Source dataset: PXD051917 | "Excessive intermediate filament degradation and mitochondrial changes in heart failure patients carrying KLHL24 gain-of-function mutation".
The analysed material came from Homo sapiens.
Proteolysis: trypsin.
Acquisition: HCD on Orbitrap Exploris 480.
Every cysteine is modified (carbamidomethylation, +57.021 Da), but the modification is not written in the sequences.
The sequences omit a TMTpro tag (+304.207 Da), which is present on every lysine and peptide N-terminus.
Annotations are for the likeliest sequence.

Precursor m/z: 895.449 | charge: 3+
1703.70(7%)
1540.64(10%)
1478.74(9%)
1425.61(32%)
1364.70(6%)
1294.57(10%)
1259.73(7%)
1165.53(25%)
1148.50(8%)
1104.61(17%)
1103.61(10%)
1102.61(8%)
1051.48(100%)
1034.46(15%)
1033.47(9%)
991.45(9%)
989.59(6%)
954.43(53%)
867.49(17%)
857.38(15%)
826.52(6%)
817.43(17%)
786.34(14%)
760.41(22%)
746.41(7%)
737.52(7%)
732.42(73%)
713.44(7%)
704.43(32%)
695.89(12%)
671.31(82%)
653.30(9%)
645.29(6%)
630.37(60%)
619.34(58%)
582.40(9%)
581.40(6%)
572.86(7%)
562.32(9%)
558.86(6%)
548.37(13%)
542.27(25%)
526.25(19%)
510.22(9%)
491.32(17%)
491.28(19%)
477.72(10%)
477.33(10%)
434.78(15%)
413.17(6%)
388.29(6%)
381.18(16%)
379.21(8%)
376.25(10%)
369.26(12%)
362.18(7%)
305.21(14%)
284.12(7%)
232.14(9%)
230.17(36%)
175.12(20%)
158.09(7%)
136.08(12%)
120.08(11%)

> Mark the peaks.
175.12: y(1) +R
232.14: y(2) +G
379.21: y(3) +F
542.27: y(4) +Y
671.31: y(5) +E
786.34: y(6) +D
857.38: y(7) +A
954.43: y(8) +P
477.72: y(8)^2
1051.48: y(9) +P
526.25: y(9)^2
1165.53: y(10) +N
1294.57: y(11) +E
1425.61: y(12) +M
1540.64: y(13) +D
1703.70: y(14) +Y
737.52: b(1) +K
369.26: b(1)^2
434.78: b(2)^2 +M
491.32: b(3)^2 +L
572.86: b(4)^2 +Y
1259.73: b(5) +D
630.37: b(5)^2
695.89: b(6)^2 +M
760.41: b(7)^2 +E
817.43: b(8)^2 +N
158.09: y(1)-NH3
362.18: y(3)-NH3
653.30: y(5)-H2O
1033.47: y(9)-H2O
1034.46: y(9)-NH3
1148.50: y(10)-NH3
284.12: int PAD
381.18: int PPAD
413.17: int PADE
510.22: int PPADE
120.08: imm. F
136.08: imm. Y
305.21: tag ion

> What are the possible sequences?
KMLYDMENPPADEYFGR
How sure: almost certain

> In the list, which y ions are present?
y1, y2, y3, y4, y5, y6, y7, y8, y9, y10, y11, y12, y13 and y14.

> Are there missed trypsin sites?
Number missed: 1, directly after K1.